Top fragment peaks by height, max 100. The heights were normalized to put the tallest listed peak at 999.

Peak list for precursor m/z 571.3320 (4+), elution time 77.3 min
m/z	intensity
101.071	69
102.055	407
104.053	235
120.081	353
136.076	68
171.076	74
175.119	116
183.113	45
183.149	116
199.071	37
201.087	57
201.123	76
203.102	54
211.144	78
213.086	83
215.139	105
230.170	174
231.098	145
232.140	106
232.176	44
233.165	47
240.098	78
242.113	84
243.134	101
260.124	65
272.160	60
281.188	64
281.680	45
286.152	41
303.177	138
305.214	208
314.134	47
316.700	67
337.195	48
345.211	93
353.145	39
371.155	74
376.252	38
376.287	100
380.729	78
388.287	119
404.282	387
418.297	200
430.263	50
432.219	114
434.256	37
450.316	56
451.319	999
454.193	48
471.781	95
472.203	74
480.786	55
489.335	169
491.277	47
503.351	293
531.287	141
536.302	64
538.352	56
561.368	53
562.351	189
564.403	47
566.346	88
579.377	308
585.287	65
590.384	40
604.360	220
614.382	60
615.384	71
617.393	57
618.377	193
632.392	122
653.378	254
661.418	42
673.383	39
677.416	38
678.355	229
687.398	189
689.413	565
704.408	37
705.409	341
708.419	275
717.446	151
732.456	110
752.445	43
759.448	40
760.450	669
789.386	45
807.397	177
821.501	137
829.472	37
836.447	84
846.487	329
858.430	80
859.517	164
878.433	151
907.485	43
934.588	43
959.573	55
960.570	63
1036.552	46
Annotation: 451.32: y1, 579.38: y2, 708.42: y3, 821.50: y4, 934.59: y5, 404.28: b1, 503.35: b2, 632.39: b3, 689.41: b4, 760.45: b5, 859.52: b6, 960.57: b7, 561.37: y2-H2O, 562.35: y2-NH3, 281.68: y2-NH3++, 614.38: b3-H2O, 376.29: a1, 661.42: a4, 732.46: a5, 242.11: internal TSA-H2O, 260.12: internal TSA, 272.16: internal AVT, 101.07: imm Q, 102.06: imm E, 305.21: cleaved tag
Proposed peptide: [TMTpro]-VVEGAVTETSALLEQK[TMTpro], almost certain
PTMs: a TMTpro tag on the N-terminus and a TMTpro tag on K16; Elemental formula: C88[13C]14H174N20[15N]4O33; Calculated mass: 2281.3026 Da; Precursor mass error: -1.6 ppm; Explained intensity: 43%; Bonds covered: 12 of 15; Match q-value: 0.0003; Residues whose order the peaks leave open: E8-A11
Likely interfering peptide: [TMTpro]-LAESMAEFVEQR (3+), giving 175.12: y1, 303.18: y2, 432.22: y3, 489.34: b2, 531.29: y4, 618.38: b3, 678.36: y5, 705.41: b4, 807.40: y6, 836.45: b5, 878.43: y7, 907.49: b6

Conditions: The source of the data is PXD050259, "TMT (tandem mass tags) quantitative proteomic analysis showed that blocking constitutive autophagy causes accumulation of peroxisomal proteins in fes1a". The sample was prepared from Arabidopsis thaliana. The sample: material: seedlings; medium: MS solid medium. The protein sample was treated with trypsin for digestion. Instrument used: Q Exactive HF. Fragmentation used: HCD.